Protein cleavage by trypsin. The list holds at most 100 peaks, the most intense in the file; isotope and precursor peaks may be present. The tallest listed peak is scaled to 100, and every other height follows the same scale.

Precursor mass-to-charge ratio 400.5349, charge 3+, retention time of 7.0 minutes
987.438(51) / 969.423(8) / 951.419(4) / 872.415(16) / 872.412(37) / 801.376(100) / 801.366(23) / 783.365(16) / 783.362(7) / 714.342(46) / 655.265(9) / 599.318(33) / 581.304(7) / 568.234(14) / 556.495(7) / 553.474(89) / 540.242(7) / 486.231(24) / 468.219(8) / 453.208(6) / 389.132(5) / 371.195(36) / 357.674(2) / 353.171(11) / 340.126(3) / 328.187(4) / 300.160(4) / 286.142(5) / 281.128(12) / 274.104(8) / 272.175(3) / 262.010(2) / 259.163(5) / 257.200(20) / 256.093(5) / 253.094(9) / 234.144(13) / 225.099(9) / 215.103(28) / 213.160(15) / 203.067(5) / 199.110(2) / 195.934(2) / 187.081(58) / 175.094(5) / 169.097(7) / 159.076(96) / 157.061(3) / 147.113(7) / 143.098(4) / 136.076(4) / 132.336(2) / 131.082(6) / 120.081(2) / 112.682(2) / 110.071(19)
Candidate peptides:
#1 IVDASDLDHSK	firm
Mass error: -0.1 ppm | Intensity explained: 61% | Bond coverage: 8 of 10 | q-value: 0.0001 | Measured neutral mass: 1198.583 Da
Interpreted peaks: imm H at 110.071 | int(AS-CO) at 131.082 | y1 at 147.113 | int(AS) at 159.076 | int(SD) at 203.067 | b2 at 213.160 | int(VD) at 215.103 | int(HS) at 225.099 | y2 at 234.144 | int(DH) at 253.094 | int(DAS-H2O) at 256.093 | int(DAS) at 274.104 | int(VDA) at 286.142 | y5++ at 300.160 | b3 at 328.187 | int(DHS) at 340.126 | y6++ at 357.674 | int(DASD) at 389.132 | int(LDHS) at 453.208 | y4-H2O at 468.219 | y4 at 486.231 | y5-H2O at 581.304 | y5 at 599.318 | y6 at 714.342 | y7-H2O at 783.362 | y7 at 801.376 | y8 at 872.412 | y9-H2O at 969.423 | y9 at 987.438